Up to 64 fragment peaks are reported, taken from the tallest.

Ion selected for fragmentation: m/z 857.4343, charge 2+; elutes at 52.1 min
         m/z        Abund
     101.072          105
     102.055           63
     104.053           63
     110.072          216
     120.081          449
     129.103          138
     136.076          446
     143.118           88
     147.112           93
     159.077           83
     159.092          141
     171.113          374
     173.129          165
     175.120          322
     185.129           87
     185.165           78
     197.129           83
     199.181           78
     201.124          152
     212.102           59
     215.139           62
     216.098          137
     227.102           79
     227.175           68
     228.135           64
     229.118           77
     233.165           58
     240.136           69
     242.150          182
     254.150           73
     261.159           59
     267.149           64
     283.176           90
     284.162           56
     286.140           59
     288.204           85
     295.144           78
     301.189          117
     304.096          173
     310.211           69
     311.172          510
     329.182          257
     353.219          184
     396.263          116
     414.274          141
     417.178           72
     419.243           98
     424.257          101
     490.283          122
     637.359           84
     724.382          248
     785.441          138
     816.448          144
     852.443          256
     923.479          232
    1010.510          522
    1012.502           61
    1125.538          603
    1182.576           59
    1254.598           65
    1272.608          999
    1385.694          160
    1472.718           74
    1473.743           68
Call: IGASIFDSAQSFAMIR
Confidence: tentative, 50%
Lower-ranked matches: LGASIFDSAQSFAMIR [tentative, 50%]
The sequence fits with Ile and with Leu.
Explained peaks (first sequence):
imm Q 101.072
imm M 104.053
imm F 120.081
a2 143.118
int. AS 159.077
b2 171.113
int. SI-CO 173.129
y1 175.120
int. SI 201.124
int. QS 216.098
int. IF-CO 233.165
b3 242.150
int. IF 261.159
y2 288.204
a4 301.189
b4-H2O 311.172
b4 329.182
y3 419.243
b5-H2O 424.257
y4 490.283
y6 724.382
y7 852.443
y8 923.479
y9 1010.510
y10 1125.538
y11-H2O 1254.598
y11 1272.608
y12 1385.694
y13 1472.718

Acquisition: Enzymatic digestion was performed using trypsin. The instrument in this experiment was Q Exactive.